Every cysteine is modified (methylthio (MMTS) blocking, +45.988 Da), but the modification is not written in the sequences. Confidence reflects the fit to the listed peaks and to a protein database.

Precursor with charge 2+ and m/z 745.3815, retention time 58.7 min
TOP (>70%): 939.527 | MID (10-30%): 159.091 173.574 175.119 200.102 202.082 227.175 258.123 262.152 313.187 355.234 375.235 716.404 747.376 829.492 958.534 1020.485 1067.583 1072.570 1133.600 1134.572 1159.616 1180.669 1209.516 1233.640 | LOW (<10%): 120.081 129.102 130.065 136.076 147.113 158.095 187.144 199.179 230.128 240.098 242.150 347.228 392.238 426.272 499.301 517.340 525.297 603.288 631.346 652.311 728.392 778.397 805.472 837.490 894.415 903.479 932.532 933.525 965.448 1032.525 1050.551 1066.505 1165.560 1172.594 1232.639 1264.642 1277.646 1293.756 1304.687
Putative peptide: WAVTEEEQGISLK
Probability correct: 90%
Mods: none
Elemental formula: C66H104N16O23
Theoretical neutral mass: 1488.7460 Da
Mass error: +1.6 ppm
Backbone bonds with an ion: 6 of 12
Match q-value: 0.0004
Organism: Mus musculus
Fragment annotation: 258.123 b2, 159.091 immonium W, 230.128 a2, 147.113 y1, 1032.525 y9, 347.228 y3, 129.102 y1-H2O, 903.479 y8, 1232.639 y11, 517.340 y5
Probable second peptide in the scan: SGGMSNELNNIISR, 2+, precursor 746.36. Ions: 175.119 y1, 202.082 b3, 262.152 y2, 375.235 y3, 716.404 y6, 829.492 y7, 958.534 y8, 1072.570 y9

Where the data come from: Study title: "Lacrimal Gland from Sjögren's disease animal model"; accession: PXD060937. The sample was sourced from Mus musculus. Experimental condition: material: lacrimal gland; strain: NOR/LtJ (NOD-derived); health: Sjögren's disease model (dry eye); time: 38 weeks of age; extract: urea lysate, S-Trap tryptic digest. Enzymatic digestion was performed using trypsin. Recorded with HCD fragmentation (instrument: Orbitrap Fusion ETD).